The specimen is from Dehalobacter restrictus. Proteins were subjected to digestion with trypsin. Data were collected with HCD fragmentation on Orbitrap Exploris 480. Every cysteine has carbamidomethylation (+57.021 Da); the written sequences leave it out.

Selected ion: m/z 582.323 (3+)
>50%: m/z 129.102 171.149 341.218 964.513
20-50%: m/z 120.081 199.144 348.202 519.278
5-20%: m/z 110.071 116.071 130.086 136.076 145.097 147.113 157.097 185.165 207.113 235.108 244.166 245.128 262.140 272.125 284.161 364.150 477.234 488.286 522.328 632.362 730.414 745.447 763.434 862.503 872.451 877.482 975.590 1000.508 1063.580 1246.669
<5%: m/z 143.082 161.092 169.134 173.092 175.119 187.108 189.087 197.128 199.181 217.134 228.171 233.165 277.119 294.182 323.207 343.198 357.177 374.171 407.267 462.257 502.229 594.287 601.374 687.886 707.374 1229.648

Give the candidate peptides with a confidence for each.
VGDVKPFEQIIGSIDK - 99%

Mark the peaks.
147.113  y1
262.140  y2
462.257  y4
519.278  y5
632.362  y6
745.447  y7
1246.669  y11
687.886  y12²⁺
157.097  b2
272.125  b3
872.451  b8
1000.508  b9
130.086  y1-NH3
1229.648  y11-NH3
129.102  a2
343.198  int(DVK)
374.171  int(PFE)
502.229  int(PFEQ)
120.081  imm(F)
Likely co-fragmented peptide: VVSFEIFPPK [z=2] - b2 199.144, y2 244.166, y3 341.218, y4 488.286, y5 601.374, y6 730.414, y7 877.482, y8 964.513, y9 1063.580